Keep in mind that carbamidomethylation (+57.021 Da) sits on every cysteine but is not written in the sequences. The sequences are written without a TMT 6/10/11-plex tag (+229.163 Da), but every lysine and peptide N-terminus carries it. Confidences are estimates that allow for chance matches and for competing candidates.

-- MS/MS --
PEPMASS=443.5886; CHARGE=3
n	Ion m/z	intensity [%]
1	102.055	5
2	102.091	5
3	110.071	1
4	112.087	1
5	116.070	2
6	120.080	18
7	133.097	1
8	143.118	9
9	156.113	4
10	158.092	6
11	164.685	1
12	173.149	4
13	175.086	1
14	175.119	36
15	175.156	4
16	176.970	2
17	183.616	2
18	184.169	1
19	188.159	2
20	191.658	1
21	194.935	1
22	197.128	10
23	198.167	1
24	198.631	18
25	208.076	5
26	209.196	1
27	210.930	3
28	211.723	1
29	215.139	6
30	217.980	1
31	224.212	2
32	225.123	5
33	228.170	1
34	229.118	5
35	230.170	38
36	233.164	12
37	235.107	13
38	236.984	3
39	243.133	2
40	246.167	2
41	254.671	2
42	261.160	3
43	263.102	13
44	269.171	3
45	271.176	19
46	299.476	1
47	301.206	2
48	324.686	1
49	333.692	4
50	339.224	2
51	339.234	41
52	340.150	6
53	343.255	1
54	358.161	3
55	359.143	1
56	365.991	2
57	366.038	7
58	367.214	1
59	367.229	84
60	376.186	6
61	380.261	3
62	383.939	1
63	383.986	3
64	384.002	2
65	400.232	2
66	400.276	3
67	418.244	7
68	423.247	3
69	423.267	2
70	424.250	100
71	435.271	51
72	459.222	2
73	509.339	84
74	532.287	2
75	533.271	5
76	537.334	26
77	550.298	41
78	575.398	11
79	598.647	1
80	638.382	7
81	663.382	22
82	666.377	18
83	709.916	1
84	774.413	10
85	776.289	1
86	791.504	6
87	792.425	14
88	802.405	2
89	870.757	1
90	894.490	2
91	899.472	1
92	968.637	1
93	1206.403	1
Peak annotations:
175.119: y1
435.271: y3
550.298: y4
663.382: y5
792.425: y6
367.229: b1
424.250: b2
537.334: b3
269.171: b3(2+)
666.377: b4
333.692: b4(2+)
894.490: b6
158.092: y1-17
271.176: y2-17
418.244: y3-17
532.287: y4-18
533.271: y4-17
774.413: y6-18
324.686: b4-18(2+)
339.234: a1
509.339: a3
638.382: a4
215.139: IE-28 internal
225.123: IE-18 internal
229.118: ID internal
233.164: FI-28 internal
235.107: DF-28 internal
243.133: IE internal
261.160: FI internal
263.102: DF internal
340.150: EID-18 internal
358.161: EID internal
376.186: IDF internal
102.055: immonium E
110.071: immonium H
112.087: immonium R-17
120.080: immonium F
230.170: intact tag
Peptide: HGIEIDFIR (confidence 0.99)
Molecular formula: C58[13C]4H98N15[15N]O16 | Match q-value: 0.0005 | Order not fixed by the main ion series: F7-I8

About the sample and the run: Cleaved with trypsin. The spectra were recorded on Orbitrap Fusion Lumos.